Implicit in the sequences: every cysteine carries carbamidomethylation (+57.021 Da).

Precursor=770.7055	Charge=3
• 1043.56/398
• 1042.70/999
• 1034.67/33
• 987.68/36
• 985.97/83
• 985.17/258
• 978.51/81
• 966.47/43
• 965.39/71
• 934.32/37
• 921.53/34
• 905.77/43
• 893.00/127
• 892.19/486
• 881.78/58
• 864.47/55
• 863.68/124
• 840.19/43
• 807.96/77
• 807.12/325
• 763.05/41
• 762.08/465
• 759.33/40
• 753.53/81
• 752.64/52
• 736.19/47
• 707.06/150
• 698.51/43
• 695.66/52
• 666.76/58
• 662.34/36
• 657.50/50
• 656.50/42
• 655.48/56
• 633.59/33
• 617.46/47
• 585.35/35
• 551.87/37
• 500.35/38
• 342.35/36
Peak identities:
965.39	y8
551.87	y9²⁺ +H
707.06	y11²⁺ +FY
807.12	y13²⁺ +AE
863.68	y14²⁺ +L
892.19	y15²⁺ +G
985.17	y16²⁺ +W
1042.70	y17²⁺ +D
342.35	b3 +LID
585.35	b5 +WG
662.34	y5-H2O
966.47	y8+i
Call: LIDWGLAEFYHPGMEYNVR, 0.99
PTMs: none | Chemical formula: C108H152N26O29S | Calculated monoisotopic mass: 2309.0939 Da | Precursor mass error: +0.3 ppm | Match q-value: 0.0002 | Protein match: non-specific serine/threonine protein kinase (CGI_10009680, K1PUX5) | Position in protein: 171-189 | Species: Magallana gigas | Measured neutral mass: 2309.095 Da | Stretches of unproven order: A7-E8, F9-Y10, P12-R19

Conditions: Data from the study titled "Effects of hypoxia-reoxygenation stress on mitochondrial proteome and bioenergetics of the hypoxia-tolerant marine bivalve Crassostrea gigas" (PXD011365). The analysed material came from Magallana gigas. The digestion used trypsin. Low-resolution MS/MS; allow 0.5 m/z on fragment masses.